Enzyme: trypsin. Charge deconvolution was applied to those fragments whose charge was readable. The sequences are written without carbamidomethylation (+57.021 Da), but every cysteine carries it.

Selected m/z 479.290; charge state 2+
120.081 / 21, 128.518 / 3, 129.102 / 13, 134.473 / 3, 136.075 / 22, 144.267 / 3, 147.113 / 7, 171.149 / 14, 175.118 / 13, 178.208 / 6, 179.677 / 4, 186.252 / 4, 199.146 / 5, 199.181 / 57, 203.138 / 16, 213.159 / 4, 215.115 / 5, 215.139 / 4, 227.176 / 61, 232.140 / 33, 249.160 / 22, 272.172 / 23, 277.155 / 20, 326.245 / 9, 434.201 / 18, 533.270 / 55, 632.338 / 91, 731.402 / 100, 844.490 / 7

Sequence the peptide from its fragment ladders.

The precursor's neutral mass is 956.565 Da, given m/z 479.290 and charge 2+.

Here is the y series, read from the C-terminus and starting from water plus a proton (19.018):
y1 175.118: +156.100 = R
y2 232.140: +57.022 = G
y4 434.201: +202.061 = a mass that would fit A + M, or D + S
y5 533.270: +99.069 = V
y6 632.338: +99.068 = V
y7 731.402: +99.064 = V
y8 844.490: +113.088 = L/I
Remainder from the last y ion to MH+: 113.08 = L/I

Here is the b series, read from the N-terminus and starting from a proton (1.007):
b2 227.176: +226.169 = tentatively L/I + L/I
b3 326.245: +99.069 = V

Sequence with mass gaps: LLVVV(202.061 Da)GR. Mass does not tell L from I, so L stands for either.

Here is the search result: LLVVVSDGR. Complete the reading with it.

202.061 Da is SD, whose residues add up to 202.059.
Its calculated mass is 956.565 Da, and the precursor gives 956.565.

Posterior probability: 0.99
Fragment matches:
175.118 → y(1)
232.140 → y(2)
434.201 → y(4)
533.270 → y(5)
632.338 → y(6)
731.402 → y(7)
844.490 → y(8)
227.176 → b(2)
326.245 → b(3)
215.115 → y(2)-17
199.181 → a(2)
171.149 → int VV-28
199.146 → int VV
213.159 → int LV